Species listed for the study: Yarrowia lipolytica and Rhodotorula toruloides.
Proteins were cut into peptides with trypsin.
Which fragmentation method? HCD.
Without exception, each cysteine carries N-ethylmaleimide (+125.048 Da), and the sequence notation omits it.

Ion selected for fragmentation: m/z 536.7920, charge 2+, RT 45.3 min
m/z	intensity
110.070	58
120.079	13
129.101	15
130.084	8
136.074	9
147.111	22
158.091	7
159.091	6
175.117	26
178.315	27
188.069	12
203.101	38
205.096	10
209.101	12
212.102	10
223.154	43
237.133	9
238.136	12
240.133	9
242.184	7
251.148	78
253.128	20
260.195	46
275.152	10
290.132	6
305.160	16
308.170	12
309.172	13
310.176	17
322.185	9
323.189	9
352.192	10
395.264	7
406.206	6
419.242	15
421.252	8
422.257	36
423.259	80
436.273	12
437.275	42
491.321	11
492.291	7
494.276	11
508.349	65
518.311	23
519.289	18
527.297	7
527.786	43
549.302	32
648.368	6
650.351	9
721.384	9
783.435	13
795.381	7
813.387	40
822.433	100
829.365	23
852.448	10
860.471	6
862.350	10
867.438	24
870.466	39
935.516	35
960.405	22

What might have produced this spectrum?
HLTAAFGDLK (confidence 0.99)

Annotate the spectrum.
mz,ion
147.111,y1
260.195,y2
650.351,y6
721.384,y7
822.433,y8
935.516,y9
251.148,b2
352.192,b3
494.276,b5
813.387,b8
129.101,y1-H2O
130.084,y1-NH3
242.184,y2-H2O
795.381,b8-H2O
223.154,a2
527.786,precursor-H2O++
110.070,immonium H
120.079,immonium F

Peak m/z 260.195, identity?
Ion y2 is the peak at m/z 260.195: the last 2 residues (LK), charge 1+.

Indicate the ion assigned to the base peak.
The peak at m/z 822.433 is assigned to y8, which represents the last 8 residues (TAAFGDLK), charge 1+.

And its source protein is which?
RHTO0S14e01728g1_1 (RHTO0S_14e01728g, A0A061BD54, Rhodotorula toruloides), residues 31 to 40; the same sequence is also encoded elsewhere (other genes: 2).

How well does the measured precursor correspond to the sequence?
Error in ppm: -1.7 (calculated m/z 536.7929).